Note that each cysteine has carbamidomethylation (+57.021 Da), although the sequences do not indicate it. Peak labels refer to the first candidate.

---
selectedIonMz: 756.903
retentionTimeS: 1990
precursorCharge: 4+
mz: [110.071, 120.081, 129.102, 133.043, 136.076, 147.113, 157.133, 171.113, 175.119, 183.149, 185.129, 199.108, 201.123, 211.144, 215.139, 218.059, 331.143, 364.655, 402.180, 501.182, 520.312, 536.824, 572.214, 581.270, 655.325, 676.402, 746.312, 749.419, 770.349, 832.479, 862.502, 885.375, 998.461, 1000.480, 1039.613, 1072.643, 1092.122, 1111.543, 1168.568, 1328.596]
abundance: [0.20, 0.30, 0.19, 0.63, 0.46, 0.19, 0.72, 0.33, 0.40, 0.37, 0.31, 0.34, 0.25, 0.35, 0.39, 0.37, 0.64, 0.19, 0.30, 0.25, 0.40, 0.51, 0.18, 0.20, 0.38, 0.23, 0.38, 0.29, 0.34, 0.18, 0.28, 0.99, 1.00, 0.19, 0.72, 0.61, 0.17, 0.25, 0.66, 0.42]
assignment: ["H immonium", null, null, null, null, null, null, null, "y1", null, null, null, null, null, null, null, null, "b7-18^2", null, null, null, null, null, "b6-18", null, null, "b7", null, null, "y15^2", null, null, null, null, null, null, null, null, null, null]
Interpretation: THSTATM[+15.9949]PPPINPILASLQHNSILTPTR (60%) / something else (40%)
Further peaks fit a co-eluting peptide: AICGLIDDYSMVR, 2+, precursor 756.86. Ions: 185.129 [b2] | 402.180 [b4] | 655.325 [y5] | 770.349 [y6] | 885.375 [y7] | 998.461 [y8] | 1111.543 [y9] | 1168.568 [y10] | 1328.596 [y11]

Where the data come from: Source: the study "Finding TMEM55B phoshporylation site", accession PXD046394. Sample organism: Homo sapiens. Sample conditions: strain: U2OS; material: cells; genotype: TMEM55B wild type-GFP expression (adenovirus); treatment: sodium arsenite; dose: 300 µM; time: 2 h; extract: GFP pull-down, gel band, chymotrypsin digest. Tandem mass spectra were obtained on Orbitrap Fusion Lumos by means of HCD fragmentation.